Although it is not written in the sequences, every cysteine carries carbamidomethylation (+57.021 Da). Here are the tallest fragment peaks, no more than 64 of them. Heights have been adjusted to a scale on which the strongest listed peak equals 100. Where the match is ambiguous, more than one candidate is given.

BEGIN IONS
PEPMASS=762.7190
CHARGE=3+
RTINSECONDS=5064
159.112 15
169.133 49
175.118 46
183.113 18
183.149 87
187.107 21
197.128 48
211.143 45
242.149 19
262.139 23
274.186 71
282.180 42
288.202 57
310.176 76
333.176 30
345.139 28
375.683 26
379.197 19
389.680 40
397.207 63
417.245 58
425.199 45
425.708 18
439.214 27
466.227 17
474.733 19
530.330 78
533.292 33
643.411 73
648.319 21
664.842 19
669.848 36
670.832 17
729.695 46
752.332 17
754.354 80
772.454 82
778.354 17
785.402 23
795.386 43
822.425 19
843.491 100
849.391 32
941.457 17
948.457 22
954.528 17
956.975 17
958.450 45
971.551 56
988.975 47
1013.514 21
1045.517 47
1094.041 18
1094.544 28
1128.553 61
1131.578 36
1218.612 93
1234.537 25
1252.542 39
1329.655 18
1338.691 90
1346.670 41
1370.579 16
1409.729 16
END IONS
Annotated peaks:
y2 +DK 262.139
y3 +A 333.176
y5 +TV 533.292
y6 +D 648.319
y7 +F 795.386
y8 +Y 958.450
y10 +GL 1128.553
y12 +PI 1338.691
y12++ 669.848
y13 +A 1409.729
y15++ +PH 822.425
y18++ +ADM(+15.99) 988.975
y20++ +PL 1094.041
y20+++ 729.695
b2 +VP 197.128
b8++ 439.214
b9 +A 948.457
b9++ 474.733
b10 +P 1045.517
y7-NH3 778.354
y7-NH3++ 389.680
y18-CH4SO++ 956.975
a2 169.133
int(PLA) 282.180
int(PLAD) 397.207
y20++ M+1 1094.544
ID: VPLADM(+15.99)PHAPIGLYFDTVADK [very strong, 99%]
Formula: C105H160N24O31S
Intensity explained: 38%
Bonds covered: 14 of 20
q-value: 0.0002
Protein match: Dual specificity protein phosphatase 14 (DUSP14, O95147)
Residues: 76-96
Species: Homo sapiens
Stretches of unproven order: A4-M6, P7-H8, G12-L13, T17-V18, D20-K21

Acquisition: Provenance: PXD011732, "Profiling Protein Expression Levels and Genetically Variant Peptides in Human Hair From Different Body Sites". Sample from Homo sapiens. Enzymatic digestion was performed using trypsin. Instrument: Q Exactive (fragmentation by HCD).